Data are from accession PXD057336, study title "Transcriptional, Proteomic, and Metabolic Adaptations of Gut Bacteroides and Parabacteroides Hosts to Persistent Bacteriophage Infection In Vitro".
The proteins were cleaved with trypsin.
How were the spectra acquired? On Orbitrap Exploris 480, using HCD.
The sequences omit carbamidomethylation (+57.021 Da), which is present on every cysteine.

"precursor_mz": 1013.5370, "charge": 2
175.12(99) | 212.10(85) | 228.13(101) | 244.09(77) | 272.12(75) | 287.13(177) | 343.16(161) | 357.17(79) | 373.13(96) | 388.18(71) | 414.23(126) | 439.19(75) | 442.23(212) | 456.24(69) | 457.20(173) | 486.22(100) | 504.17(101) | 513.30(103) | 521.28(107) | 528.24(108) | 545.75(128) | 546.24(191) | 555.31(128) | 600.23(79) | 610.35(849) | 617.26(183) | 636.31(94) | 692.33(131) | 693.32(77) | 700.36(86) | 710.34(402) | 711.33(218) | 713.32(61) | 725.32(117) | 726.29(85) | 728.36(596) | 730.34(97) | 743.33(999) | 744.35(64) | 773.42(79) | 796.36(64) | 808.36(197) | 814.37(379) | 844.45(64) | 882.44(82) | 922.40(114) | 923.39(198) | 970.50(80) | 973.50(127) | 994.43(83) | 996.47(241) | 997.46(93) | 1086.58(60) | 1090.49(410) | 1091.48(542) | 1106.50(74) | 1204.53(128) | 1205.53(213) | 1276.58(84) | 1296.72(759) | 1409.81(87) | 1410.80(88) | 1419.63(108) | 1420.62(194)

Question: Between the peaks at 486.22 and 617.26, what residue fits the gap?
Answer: A residue mass of 131.04, that of methionine (M), matches the observed gap of 131.04.

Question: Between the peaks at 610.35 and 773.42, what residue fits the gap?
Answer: The residue mass of tyrosine (Y) is 163.06, which matches the gap of 163.07.

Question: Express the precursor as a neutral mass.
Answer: 2025.059 Da, found by subtracting 1.00728 from the m/z and multiplying the difference by 2.

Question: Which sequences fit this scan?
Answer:
  LNEEMLPLIEAYPPPATK, 0.90

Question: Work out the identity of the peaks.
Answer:
513.30 y5
610.35 y6
773.42 y7
844.45 y8
973.50 y9
1086.58 y10
1296.72 y12
1409.81 y13
228.13 b2
357.17 b3
486.22 b4
617.26 b5
730.34 b6
600.23 b5-NH3
713.32 b6-NH3
373.13 NEE internal
504.17 NEEM internal
1410.80 y13 isotope
Another precursor seems to contribute: VADGVISTSEM[Oxidation]IGQTLGSANPANGDDAFQR, 3+, precursor 1013.14. Ions: y1 175.12, b4 343.16, b5 442.23, y4 521.28, b6 555.31, y5 636.31, y7 808.36, y8 922.40, y10 1090.49, b11 1106.50, y11 1204.53, y14 1419.63